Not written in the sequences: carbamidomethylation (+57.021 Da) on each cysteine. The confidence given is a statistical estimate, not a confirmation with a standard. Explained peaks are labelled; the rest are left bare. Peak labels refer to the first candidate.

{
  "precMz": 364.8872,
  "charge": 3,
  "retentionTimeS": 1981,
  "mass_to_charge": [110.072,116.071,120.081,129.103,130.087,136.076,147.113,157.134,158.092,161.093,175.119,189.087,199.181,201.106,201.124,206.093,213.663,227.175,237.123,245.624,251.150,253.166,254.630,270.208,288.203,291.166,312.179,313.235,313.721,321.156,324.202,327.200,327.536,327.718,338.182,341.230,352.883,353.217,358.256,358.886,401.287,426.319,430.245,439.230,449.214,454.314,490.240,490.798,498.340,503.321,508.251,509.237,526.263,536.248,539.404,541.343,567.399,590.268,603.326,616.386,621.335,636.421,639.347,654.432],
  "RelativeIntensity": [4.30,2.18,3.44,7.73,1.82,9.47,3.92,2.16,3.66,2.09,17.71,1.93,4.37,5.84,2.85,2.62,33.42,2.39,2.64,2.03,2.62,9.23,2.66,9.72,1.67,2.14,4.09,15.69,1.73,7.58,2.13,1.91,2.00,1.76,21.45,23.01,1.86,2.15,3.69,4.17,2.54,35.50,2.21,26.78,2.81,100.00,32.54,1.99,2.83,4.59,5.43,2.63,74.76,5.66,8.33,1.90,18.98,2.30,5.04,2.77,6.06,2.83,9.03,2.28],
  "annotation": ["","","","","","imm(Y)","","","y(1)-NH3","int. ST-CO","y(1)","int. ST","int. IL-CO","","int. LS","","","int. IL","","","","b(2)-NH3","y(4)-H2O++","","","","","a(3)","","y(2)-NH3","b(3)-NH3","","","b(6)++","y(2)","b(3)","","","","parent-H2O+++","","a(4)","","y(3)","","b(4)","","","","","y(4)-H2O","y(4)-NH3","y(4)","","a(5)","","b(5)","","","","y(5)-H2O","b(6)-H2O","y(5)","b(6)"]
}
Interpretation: IRAILSTYR [confident]
PTMs: none; Bonds covered: 6 of 8; Protein match: Lysyl oxidase homolog 2 (LOXL2, Q9Y4K0); Position in protein: 188-196

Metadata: The analysed material came from Homo sapiens. Protease used: trypsin. Fragmentation used: HCD.